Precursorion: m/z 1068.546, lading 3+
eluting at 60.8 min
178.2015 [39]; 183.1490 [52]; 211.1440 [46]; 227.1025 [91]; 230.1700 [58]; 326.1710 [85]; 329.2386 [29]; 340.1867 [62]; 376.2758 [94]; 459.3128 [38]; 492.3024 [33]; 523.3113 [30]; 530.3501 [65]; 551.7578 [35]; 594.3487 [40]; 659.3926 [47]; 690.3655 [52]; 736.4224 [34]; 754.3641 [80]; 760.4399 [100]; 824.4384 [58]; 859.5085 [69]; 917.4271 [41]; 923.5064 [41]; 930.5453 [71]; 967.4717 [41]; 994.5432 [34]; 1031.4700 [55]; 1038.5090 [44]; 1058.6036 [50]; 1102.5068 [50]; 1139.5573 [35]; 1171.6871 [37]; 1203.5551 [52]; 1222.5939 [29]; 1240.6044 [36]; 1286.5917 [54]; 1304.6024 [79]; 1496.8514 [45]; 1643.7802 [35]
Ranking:
#1 [TMT6plex]-VYM[Oxidation]DYNATTPLEPEVIQAVTEAM[Oxidation]K[TMT6plex] - 99%
Modifications: a TMT 6/10/11-plex tag on the N-terminus, oxidation on M3, oxidation on M23 and a TMT 6/10/11-plex tag on K24
Molecular formula: C136[13C]8H229N29[15N]2O46S2
Explained intensity: 84%
Bond coverage: 15 of 23
Source protein: Selenocysteine lyase (Scly, Q9JLI6)
Species: Mus musculus
Observed mass: 3202.616 Da
Order taken from the database: M3-D4, P10-E12, P13-Q17, T20-E21
Marked peaks: 760.4399 -> y5-CH4SO, 376.2758 -> y1, 326.1710 -> internal-PEV, 754.3641 -> b4, 1304.6024 -> b9, 930.5453 -> y7-CH4SO, 859.5085 -> y6-CH4SO, 530.3501 -> y3-CH4SO, 340.1867 -> internal-PLE, 230.1700 -> whole tag, 824.4384 -> y5, 1031.4700 -> b6, 1286.5917 -> b9-H2O, 1203.5551 -> b8, 690.3655 -> b4-CH4SO, 1058.6036 -> y8-CH4SO, 1102.5068 -> b7, 659.3926 -> y4-CH4SO, 1496.8514 -> y12-CH4SO, 1038.5090 -> b7-CH4SO, 923.5064 -> y6, 917.4271 -> b5, 967.4717 -> b6-CH4SO, 594.3487 -> y3, 459.3128 -> y2-CH4SO, 1171.6871 -> y9-CH4SO, 1240.6044 -> b9-CH4SO, 1139.5573 -> b8-CH4SO, 1643.7802 -> b12, 994.5432 -> y7, 492.3024 -> b2, 523.3113 -> y2, 329.2386 -> b1

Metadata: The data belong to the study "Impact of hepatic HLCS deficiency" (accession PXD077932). Source organism: Mus musculus. Liver lysed in 8 M urea/TEAB, digested with LysC and trypsin, TMT 10-plex labelled, basic pH reverse-phase fractionation into 24 fractions, each run 2 h on Easy nLC 1200 with Orbitrap Fusion Lumos, HCD MS2. Conditions of this sample: run type: fraction series; material: liver; genotype: Hlcs floxed; time: 24 h fasted; tmt mix: eGFP-injected control and iCre-injected Hlcs liver knockout; fraction: 1. The protease used was trypsin. Instrument = Orbitrap Fusion Lumos; fragmentation = HCD.